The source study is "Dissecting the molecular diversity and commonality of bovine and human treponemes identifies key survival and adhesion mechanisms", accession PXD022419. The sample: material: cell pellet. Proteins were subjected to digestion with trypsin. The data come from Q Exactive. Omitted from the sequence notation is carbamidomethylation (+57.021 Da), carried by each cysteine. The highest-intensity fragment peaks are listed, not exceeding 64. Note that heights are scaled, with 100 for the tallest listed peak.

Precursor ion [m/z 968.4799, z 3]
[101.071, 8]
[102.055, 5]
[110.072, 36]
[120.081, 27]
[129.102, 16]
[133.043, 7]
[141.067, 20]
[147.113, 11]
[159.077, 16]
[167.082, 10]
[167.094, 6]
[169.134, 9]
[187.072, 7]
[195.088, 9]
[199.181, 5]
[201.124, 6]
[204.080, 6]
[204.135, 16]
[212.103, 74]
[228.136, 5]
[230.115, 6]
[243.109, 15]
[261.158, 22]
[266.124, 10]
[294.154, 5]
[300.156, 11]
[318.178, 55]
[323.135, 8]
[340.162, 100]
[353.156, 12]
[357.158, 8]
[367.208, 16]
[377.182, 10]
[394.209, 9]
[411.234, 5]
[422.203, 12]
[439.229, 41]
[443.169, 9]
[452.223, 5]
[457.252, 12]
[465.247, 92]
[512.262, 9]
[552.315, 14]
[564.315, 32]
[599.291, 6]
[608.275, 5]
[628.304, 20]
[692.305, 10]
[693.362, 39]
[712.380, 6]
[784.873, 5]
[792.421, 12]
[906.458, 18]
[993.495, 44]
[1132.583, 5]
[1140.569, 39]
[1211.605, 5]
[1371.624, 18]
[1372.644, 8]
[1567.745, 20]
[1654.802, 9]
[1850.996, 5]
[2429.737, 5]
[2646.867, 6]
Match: GEPNQVIFVGHASPVCAFSNVEVFGGGK
Chance of being right: 99%
Alternatives: none found
Modifications: only the fixed ones
Elemental formula: C130H195N35O39S
Calculated monoisotopic mass: 2902.4072 Da
Mass error: +3.7 ppm
Bond coverage: 16 of 27
What each peak is:
[101.071, 8] <imm. Q>
[102.055, 5] <imm. E>
[110.072, 36] <imm. H>
[120.081, 27] <imm. F>
[129.102, 16] <y1-H2O>
[133.043, 7] <imm. C(cam)>
[141.067, 20] <?>
[147.113, 11] <y1>
[159.077, 16] <a2>
[167.082, 10] <?>
[167.094, 6] <GH-CO internal>
[169.134, 9] <?>
[187.072, 7] <b2>
[195.088, 9] <GH internal>
[199.181, 5] <?>
[201.124, 6] <?>
[204.080, 6] <?>
[204.135, 16] <y2>
[212.103, 74] <PN internal>
[228.136, 5] <QV internal>
[230.115, 6] <?>
[243.109, 15] <NQ internal>
[261.158, 22] <y3>
[266.124, 10] <GHA internal>
[294.154, 5] <VGH internal>
[300.156, 11] <?>
[318.178, 55] <y4>
[323.135, 8] <?>
[340.162, 100] <PNQ internal>
[353.156, 12] <GHAS internal>
[357.158, 8] <PVC internal>
[367.208, 16] <?>
[377.182, 10] <?>
[394.209, 9] <?>
[411.234, 5] <?>
[422.203, 12] <?>
[439.229, 41] <PNQV internal>
[443.169, 9] <?>
[452.223, 5] <?>
[457.252, 12] <?>
[465.247, 92] <y5>
[512.262, 9] <?>
[552.315, 14] <PNQVI internal>
[564.315, 32] <y6>
[599.291, 6] <?>
[608.275, 5] <b6-NH3>
[628.304, 20] <?>
[692.305, 10] <?>
[693.362, 39] <y7>
[712.380, 6] <?>
[784.873, 5] <?>
[792.421, 12] <y8>
[906.458, 18] <y9>
[993.495, 44] <y10>
[1132.583, 5] <?>
[1140.569, 39] <y11>
[1211.605, 5] <y12>
[1371.624, 18] <y13>
[1372.644, 8] <?>
[1567.745, 20] <y15>
[1654.802, 9] <y16>
[1850.996, 5] <?>
[2429.737, 5] <?>
[2646.867, 6] <?>